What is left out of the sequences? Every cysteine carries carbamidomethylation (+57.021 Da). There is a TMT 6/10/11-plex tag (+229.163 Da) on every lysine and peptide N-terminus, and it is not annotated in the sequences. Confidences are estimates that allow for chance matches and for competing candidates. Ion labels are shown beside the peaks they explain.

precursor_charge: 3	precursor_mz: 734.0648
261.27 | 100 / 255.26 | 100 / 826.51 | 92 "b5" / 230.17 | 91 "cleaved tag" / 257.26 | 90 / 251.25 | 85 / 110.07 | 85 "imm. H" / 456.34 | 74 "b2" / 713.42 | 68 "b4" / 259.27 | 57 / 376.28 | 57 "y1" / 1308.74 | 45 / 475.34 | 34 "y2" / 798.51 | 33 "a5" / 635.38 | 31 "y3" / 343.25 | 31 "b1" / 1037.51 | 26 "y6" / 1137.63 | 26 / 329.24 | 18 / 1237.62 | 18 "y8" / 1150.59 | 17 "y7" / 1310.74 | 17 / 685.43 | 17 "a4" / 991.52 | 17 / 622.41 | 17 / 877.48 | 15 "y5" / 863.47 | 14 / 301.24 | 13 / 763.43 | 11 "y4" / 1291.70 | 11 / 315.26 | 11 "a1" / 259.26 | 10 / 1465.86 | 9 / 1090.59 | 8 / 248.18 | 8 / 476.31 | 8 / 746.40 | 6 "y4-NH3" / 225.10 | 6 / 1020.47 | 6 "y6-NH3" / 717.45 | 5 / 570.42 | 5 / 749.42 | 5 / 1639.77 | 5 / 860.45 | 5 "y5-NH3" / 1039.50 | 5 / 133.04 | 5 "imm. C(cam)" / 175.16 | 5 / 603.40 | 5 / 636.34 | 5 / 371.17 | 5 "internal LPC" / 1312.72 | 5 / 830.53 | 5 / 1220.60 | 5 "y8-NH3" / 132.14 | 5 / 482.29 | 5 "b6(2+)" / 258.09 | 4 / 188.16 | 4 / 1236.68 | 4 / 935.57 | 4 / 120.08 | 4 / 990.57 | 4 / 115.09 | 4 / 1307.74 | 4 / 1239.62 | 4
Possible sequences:
1) LLPCLHSLCNQCVK, probability 0.99
Modified residues: only the fixed ones; Formula: C89[13C]8H164N24[15N]2O25S3; Bond coverage: 12 of 13; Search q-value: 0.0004; Source protein: Uncharacterized protein (MGAL_10B011397, A0A8B6EQD2); Protein's organism: Mytilus galloprovincialis; Precursor neutral mass: 2199.173 Da; Order not fixed by the main ion series: P3-C4

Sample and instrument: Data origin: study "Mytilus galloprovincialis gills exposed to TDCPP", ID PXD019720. The sample under study is from Mytilus galloprovincialis. Conditions of this sample: run type: fraction series; material: gills; mixed conditions: control, solvent control (acetone) and TDCPP 10 µg/L at 7 and 28 days; extract: high pH reversed-phase peptide fraction; fraction: fraction 8. Digestion: trypsin. Instrument for these spectra: LTQ Orbitrap Elite.